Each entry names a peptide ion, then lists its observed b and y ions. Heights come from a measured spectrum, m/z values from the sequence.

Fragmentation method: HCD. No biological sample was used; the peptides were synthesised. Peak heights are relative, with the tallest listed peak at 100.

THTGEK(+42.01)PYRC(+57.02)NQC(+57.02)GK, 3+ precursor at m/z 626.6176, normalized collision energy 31
147.113	4	y1
204.134	7	y2
239.114	60	b2
340.162	8	b3
364.165	8	y3
526.226	1	b5
591.761	7	y9²⁺
606.266	9	y5
676.814	15	y10²⁺
696.331	1	b6
741.335	2	y11²⁺
769.846	44	y12²⁺
820.369	100	y13²⁺
866.370	1	b14²⁺
922.398	2	y7
1182.514	9	y9

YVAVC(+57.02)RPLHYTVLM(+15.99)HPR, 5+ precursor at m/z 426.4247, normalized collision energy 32
136.589	2	y2²⁺
137.082	30	y3³⁺
175.119	29	y1
205.119	7	y3²⁺
263.139	17	b2
272.172	100	y2
278.637	4	y4²⁺
334.176	4	b3
335.179	9	y5²⁺
384.713	9	y6²⁺
390.534	3	y9³⁺
409.231	50	y3
435.237	8	y7²⁺
512.614	1	y12³⁺
516.768	7	y8²⁺
548.790	4	b9²⁺
556.266	25	y4
565.957	11	y13³⁺
585.298	13	y9²⁺
598.980	8	y14³⁺
622.659	8	y15³⁺
641.840	2	y10²⁺
669.350	39	y5
680.845	1	b11²⁺
690.366	3	y11²⁺
730.379	1	b12²⁺
768.419	19	y6
848.432	4	y13²⁺
869.466	22	y7
959.513	2	b8
1032.530	8	y8

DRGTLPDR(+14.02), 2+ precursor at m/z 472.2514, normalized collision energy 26
189.135	35	y1
272.135	4	b2
401.214	6	y3
414.738	100	y7²⁺
514.298	2	y4
543.289	4	b5
615.346	1	y5
640.341	2	b6
672.367	9	y6
755.368	24	b7

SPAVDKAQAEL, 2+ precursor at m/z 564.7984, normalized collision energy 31
132.102	36	y1
185.092	95	b2
256.129	100	b3
261.145	9	y2
332.182	8	y3
355.198	27	b4
399.211	9	b8²⁺
434.730	11	b9²⁺
460.240	8	y4
470.225	12	b5
499.251	17	b10²⁺
521.282	47	y10²⁺
598.320	8	b6
659.372	14	y6
669.357	16	b7
774.399	70	y7
797.415	30	b8
868.452	30	b9
873.468	58	y8
944.505	70	y9
997.495	16	b10

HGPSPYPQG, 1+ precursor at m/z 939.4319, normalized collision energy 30
195.088	10	b2
204.098	4	y2
301.151	100	y3
379.172	30	b4
464.214	7	y4
476.225	4	b5
561.267	43	y5
639.289	85	b6
648.299	6	y6
736.341	3	b7
745.352	25	y7
802.373	31	y8
864.400	11	b8